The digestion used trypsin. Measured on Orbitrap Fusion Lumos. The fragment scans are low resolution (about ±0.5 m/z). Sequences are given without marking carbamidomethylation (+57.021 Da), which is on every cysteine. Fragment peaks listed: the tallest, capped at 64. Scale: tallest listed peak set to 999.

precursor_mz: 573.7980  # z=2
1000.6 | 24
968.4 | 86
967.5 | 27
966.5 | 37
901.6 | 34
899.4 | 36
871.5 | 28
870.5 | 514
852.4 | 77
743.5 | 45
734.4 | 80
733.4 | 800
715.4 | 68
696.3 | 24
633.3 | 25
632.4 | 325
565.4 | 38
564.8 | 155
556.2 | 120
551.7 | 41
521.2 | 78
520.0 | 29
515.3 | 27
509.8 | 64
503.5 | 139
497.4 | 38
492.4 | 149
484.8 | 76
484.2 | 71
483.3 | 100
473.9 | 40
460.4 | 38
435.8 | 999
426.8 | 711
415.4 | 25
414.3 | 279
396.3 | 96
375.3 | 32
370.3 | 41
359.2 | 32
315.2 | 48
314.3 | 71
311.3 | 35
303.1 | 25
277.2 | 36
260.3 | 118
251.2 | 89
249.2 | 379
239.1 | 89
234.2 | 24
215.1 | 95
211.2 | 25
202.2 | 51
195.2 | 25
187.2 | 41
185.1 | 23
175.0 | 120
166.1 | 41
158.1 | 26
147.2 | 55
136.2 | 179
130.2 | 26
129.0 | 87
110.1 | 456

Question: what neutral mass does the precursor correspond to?
With 1.00728 as the proton mass, (m/z − 1.00728) × 2 = 1145.581 Da.

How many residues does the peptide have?
9 amino acid residues.

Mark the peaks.
175.0 [y1]; 375.3 [y3]; 503.5 [y4]; 632.4 [y5]; 733.4 [y6]; 870.5 [y7]; 435.8 [y7(2+)]; 492.4 [y8(2+)]; 277.2 [b2]; 414.3 [b3]; 515.3 [b4]; 158.1 [y1-NH3]; 715.4 [y6-H2O]; 852.4 [y7-H2O]; 426.8 [y7-H2O(2+)]; 966.5 [y8-NH3]; 483.3 [y8-H2O(2+)]; 396.3 [b3-H2O]; 249.2 [a2]; 564.8 [parent-H2O(2+)]; 110.1 [imm H]; 415.4 [b3 13C]; 633.3 [y5 13C]; 734.4 [y6 13C]; 871.5 [y7 13C]; 967.5 [y8-NH3 13C]

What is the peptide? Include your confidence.
YLHTEQSLR
Certainty: secure
Runners-up: none in contention

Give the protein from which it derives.
Uncharacterized protein (SPN3US_0114, G5DEK7), residues 133 to 141.

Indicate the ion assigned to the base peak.
The ion y7(2+) accounts for m/z 435.8: the last 7 residues (HTEQSLR), charge 2+.

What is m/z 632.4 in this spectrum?
m/z 632.4, ion y5, the last 5 residues (EQSLR), charge 1+.

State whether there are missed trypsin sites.
No missed sites.